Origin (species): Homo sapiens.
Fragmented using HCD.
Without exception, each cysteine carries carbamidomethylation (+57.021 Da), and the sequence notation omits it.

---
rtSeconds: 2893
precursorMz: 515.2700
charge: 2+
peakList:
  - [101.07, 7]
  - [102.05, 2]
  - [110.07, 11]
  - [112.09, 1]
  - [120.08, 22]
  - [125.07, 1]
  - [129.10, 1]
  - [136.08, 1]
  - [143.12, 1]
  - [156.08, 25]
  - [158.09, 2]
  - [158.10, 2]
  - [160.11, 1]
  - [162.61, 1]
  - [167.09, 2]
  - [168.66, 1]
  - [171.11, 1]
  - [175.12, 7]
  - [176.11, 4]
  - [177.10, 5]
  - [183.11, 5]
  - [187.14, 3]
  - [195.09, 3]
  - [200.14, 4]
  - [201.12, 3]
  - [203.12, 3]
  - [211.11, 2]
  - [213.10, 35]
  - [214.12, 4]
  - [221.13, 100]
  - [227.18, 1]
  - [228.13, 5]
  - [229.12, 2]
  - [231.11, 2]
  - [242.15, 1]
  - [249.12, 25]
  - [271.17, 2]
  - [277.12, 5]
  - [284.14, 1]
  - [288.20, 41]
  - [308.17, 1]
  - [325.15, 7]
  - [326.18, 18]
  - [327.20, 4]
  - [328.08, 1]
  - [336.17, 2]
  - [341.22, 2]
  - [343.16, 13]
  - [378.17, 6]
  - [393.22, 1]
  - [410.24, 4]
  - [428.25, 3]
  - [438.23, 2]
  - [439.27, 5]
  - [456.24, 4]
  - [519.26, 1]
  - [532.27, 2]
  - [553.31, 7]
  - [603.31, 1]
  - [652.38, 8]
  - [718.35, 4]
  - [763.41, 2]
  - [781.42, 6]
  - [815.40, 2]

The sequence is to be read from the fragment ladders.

Precursor m/z 515.2700, charge 2+, neutral mass 1028.525 Da.

Take water plus a proton (19.018) as the start and read the y series from the C-terminus:
y1 156.08: +137.06 = H
y2 213.10: +57.02 = G
y3 326.18: +113.08 = L/I
y4 439.27: +113.09 = L/I
y5 553.31: +114.04 = N
y6 652.38: +99.07 = V
y7 781.42: +129.04 = E
MH+ - last y ion: 248.11 = maybe F + T; order not shown

b ions: N-terminus first, starting mass one proton (1.007):
b2 249.12: +248.11 = maybe F + T; order not shown
b3 378.17: +129.05 = E

From these steps alone: {248.11}EVNLLGH. I and L are not distinguished.

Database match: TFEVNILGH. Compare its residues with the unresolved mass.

TF accounts for the 248.11 gap (calc. 248.116).
The whole peptide comes to 1028.529 Da, against 1028.525 measured.

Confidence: secure, 99%
Fragment annotation: [(221.13, "a(2)"), (213.10, "y(2)"), (249.12, "b(2)"), (156.08, "y(1)"), (120.08, "immonium F"), (326.18, "y(3)"), (343.16, "int EVN"), (110.07, "immonium H"), (652.38, "y(6)"), (553.31, "y(5)"), (325.15, "int EVN-18"), (378.17, "b(3)"), (781.42, "y(7)"), (277.12, "int FE"), (228.13, "int NI"), (439.27, "y(4)"), (200.14, "int NI-28"), (327.20, "int VNI"), (456.24, "int EVNI"), (214.12, "int VN"), (195.09, "y(2)-18"), (201.12, "int EV-28"), (341.22, "int NIL"), (211.11, "int EV-18"), (102.05, "immonium E"), (231.11, "b(2)-18"), (763.41, "y(7)-18"), (229.12, "int EV"), (143.12, "int LG-28"), (171.11, "int LG"), (308.17, "y(3)-18"), (227.18, "int IL")]